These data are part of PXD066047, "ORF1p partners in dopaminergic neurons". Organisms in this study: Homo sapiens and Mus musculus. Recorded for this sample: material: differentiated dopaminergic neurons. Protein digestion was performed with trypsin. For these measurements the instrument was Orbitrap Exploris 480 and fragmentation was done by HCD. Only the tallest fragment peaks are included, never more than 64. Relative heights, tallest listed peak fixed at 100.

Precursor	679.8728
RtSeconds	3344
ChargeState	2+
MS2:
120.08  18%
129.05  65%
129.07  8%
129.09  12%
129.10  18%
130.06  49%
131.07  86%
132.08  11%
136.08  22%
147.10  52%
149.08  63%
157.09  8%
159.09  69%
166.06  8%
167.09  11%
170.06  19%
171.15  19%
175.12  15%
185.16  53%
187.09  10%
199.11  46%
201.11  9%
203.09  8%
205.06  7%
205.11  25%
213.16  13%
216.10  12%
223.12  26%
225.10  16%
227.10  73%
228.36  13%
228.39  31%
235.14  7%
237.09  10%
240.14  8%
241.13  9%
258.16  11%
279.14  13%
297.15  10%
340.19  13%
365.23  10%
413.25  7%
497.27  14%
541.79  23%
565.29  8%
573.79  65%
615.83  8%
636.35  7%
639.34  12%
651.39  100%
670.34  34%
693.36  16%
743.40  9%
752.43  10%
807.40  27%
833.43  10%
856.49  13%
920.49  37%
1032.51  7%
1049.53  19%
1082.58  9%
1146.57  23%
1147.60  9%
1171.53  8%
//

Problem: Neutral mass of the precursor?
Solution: By the relation M = (m/z − 1.00728) × 2, M is 1357.731 Da.

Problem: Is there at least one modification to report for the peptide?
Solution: Yes. What should be reported: oxidation on M12.

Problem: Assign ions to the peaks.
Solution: 237.09 = y2; 636.35 = y6; 693.36 = y7; 807.40 = y8; 920.49 = y9; 1049.53 = y10; 1146.57 = y11; 573.79 = y11^2+; 213.16 = b2; 743.40 = y8-CH4SO; 856.49 = y9-CH4SO; 1032.51 = y10-NH3; 1082.58 = y11-CH4SO; 541.79 = y11-CH4SO^2+; 565.29 = y11-NH3^2+; 185.16 = a2

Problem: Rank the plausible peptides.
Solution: VIPELNGKLTGM[Oxidation]A (confidence 0.99)

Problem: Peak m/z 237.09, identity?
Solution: Assignment for m/z 237.09: y2, i.e. the last 2 residues (MA), charge 1+.